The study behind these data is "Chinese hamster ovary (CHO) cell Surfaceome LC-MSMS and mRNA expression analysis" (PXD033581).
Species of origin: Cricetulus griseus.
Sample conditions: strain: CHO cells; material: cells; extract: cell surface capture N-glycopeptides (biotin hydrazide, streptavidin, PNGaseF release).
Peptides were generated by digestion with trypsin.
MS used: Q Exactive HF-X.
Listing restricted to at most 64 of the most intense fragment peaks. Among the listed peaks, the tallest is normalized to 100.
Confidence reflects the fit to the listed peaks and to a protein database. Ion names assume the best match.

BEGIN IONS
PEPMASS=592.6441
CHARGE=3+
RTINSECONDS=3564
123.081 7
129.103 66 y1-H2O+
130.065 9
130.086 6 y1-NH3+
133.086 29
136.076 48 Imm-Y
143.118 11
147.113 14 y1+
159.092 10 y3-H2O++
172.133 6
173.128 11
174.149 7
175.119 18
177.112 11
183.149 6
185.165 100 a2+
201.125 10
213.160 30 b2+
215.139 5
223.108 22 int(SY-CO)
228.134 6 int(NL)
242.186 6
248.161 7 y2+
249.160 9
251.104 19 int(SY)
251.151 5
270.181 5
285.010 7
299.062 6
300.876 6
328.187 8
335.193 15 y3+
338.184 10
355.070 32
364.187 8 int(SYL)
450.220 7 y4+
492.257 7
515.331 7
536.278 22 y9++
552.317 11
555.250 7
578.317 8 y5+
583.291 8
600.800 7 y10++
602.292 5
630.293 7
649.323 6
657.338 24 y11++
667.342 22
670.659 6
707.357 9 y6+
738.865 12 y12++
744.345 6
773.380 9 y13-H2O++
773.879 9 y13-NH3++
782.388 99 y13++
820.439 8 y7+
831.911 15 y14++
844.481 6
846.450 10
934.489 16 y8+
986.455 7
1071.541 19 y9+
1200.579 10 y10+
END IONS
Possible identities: {"LVSYLEHNLEKN(+0.98)STK": 0.99}
Calculated mass: 1774.9101 Da | Mass error: +0.2 ppm | Share of listed intensity explained: 65% | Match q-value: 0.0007 | Precursor neutral mass: 1774.910 Da | Residues the ladder does not order: none